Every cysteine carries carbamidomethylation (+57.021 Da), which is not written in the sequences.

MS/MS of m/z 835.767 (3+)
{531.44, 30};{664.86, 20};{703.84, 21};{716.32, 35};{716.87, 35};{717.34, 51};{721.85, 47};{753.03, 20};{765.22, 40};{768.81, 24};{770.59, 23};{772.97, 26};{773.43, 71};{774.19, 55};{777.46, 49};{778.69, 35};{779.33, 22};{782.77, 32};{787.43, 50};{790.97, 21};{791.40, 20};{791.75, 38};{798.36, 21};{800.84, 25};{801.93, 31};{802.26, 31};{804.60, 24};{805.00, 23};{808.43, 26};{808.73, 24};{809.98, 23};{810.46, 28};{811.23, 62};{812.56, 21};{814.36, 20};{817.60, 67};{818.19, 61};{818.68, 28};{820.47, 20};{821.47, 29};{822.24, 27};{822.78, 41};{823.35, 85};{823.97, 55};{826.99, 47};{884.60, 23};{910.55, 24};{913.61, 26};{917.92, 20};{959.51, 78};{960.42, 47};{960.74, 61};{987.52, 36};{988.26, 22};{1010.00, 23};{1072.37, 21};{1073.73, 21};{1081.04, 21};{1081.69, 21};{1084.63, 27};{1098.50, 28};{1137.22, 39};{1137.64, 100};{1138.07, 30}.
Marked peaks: none made
Proposed peptides: unidentified

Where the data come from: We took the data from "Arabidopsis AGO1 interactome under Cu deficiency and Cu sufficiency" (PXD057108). The analysed material came from Arabidopsis thaliana. Experimental condition: strain: Col-0; material: seedlings; time: 12 days growth; extract: Strep-Tactin affinity purification of TST-AGO1 complexes. The peptides come from proteins digested with trypsin. Spectra from Orbitrap Fusion, fragmentation method CID. Expect fragment mass errors of up to 0.5 m/z.